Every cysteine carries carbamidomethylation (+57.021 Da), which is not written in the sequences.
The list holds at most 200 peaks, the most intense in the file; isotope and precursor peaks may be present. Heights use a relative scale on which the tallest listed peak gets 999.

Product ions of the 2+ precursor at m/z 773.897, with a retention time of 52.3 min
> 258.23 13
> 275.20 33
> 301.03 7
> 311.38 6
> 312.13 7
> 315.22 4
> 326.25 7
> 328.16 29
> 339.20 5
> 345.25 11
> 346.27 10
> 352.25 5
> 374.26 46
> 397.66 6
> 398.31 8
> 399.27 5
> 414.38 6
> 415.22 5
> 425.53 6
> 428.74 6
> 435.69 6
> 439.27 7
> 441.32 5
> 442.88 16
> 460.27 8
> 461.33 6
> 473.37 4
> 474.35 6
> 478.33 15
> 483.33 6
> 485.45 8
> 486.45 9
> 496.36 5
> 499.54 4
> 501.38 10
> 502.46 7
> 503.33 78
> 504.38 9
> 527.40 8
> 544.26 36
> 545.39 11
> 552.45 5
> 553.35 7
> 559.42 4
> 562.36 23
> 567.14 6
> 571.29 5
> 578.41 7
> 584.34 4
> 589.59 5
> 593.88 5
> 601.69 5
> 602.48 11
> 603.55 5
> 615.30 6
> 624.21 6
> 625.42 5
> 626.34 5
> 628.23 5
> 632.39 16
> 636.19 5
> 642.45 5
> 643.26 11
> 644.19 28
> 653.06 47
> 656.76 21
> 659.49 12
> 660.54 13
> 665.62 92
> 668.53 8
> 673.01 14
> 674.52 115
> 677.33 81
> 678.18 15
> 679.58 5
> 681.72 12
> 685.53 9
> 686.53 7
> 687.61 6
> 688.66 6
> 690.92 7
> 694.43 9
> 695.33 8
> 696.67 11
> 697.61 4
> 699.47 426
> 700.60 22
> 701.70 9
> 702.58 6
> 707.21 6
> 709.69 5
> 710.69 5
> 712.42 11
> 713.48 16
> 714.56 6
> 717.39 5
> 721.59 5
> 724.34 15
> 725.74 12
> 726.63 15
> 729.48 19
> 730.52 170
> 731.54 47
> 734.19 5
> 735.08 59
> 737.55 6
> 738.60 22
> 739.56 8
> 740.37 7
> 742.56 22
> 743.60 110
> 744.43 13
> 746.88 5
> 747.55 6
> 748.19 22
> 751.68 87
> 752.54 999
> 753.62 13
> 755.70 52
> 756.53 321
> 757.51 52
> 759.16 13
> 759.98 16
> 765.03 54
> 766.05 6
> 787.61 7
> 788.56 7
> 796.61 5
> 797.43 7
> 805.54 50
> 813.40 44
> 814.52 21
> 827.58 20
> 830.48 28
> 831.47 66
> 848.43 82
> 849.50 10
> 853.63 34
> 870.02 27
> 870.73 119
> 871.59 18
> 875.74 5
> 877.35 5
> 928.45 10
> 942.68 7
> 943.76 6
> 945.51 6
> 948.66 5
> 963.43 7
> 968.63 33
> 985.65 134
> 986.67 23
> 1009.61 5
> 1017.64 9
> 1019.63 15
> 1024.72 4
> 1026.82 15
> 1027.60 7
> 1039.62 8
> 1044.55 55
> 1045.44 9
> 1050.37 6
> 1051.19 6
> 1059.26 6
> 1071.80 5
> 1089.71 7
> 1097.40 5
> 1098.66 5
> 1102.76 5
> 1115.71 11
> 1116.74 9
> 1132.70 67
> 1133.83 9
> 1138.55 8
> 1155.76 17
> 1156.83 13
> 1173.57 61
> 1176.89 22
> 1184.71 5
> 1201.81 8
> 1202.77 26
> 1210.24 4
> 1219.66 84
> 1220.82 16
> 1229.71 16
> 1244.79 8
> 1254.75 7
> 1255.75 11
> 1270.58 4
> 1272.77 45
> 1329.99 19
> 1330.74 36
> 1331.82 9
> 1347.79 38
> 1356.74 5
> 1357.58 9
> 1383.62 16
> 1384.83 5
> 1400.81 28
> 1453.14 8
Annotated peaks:
275.20: y2 +QK
374.26: y3 +V
503.33: y4 +E
699.47: y6 +PV
870.73: y7 +K[+43.0058]
985.65: y8 +D
1132.70: y9 +F
1219.66: y10 +S
1347.79: y11 +Q
674.52: y11++
738.60: y12++ +Q
328.16: b3 +AQQ
562.36: b5 +SF
677.33: b6 +D
848.43: b7 +K[+43.0058]
1044.55: b9 +PV
1173.57: b10 +E
1272.77: b11 +V
1400.81: b12 +Q
968.63: y8-NH3
1330.74: y11-NH3
665.62: y11-H2O++
544.26: b5-H2O
830.48: b7-H2O
831.47: b7-NH3
765.03: prec-H2O++
504.38: y4 isotope
545.39: b5-H2O isotope
678.18: b6 isotope
700.60: y6 isotope
849.50: b7 isotope
871.59: y7 isotope
986.67: y8 isotope
1045.44: b9 isotope
1133.83: y9 isotope
1220.82: y10 isotope
1331.82: y11-NH3 isotope
Hits:
1. AQQSFDK[+43.0058]PVEVQK [90%]
Mods: carbamylation on K7 | Calculated monoisotopic mass: 1545.7787 Da | Share of listed intensity explained: 38% | Backbone bonds with an ion: 11 of 12 | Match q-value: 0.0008 | Protein match: Dihydrolipoyllysine-residue succinyltransferase component of 2-oxoglutarate dehydrogenase complex (odhB, P16263) | Protein's organism: Bacillus subtilis

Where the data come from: The biological material was derived from Bacillus subtilis subsp. subtilis str. 168. Protein cleavage by trypsin. Tandem mass spectra were obtained by CID. The fragment scans are low resolution (about ±0.5 m/z).